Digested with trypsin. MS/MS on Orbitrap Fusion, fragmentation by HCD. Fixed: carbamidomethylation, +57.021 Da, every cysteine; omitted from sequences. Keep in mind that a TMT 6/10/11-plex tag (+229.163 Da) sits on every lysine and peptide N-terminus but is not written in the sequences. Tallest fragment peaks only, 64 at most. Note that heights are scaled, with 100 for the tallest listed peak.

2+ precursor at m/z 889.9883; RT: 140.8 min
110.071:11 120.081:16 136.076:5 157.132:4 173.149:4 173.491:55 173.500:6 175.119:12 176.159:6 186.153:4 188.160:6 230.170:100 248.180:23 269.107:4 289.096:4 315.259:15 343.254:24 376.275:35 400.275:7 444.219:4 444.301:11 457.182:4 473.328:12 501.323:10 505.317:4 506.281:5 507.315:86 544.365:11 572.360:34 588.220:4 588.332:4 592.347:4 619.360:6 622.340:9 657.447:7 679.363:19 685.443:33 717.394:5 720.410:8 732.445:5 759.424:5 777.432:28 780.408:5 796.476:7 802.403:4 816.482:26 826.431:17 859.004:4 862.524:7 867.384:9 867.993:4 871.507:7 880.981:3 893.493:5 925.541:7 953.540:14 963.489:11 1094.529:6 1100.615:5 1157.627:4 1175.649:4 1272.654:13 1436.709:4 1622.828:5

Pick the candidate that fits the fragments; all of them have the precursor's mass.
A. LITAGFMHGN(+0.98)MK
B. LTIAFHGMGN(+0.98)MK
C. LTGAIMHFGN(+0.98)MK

LTGAIMHFGN(+0.98)MK, listed as C. b and y ions matched to peaks: 11 for A, 10 for B and 18 for C.

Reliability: 99%
Interpreted peaks: 376.275 [y1+] | 507.315 [y2+] | 622.340 [y3+] | 679.363 [y4+] | 826.431 [y5+] | 963.489 [y6+] | 1094.529 [y7+] | 1436.709 [y11+] | 343.254 [b1+] | 444.301 [b2+] | 501.323 [b3+] | 572.360 [b4+] | 685.443 [b5+] | 816.482 [b6+] | 953.540 [b7+] | 1100.615 [b8+] | 1157.627 [b9+] | 1272.654 [b10+] | 315.259 [a1+] | 473.328 [a3+] | 544.365 [a4+] | 657.447 [a5+] | 925.541 [a7+] | 880.981 [prec-H2O++] | 269.107 [int. MH] | 457.182 [int. HFGN(+0.98)] | 110.071 [immonium H] | 120.081 [immonium F] | 230.170 [whole tag]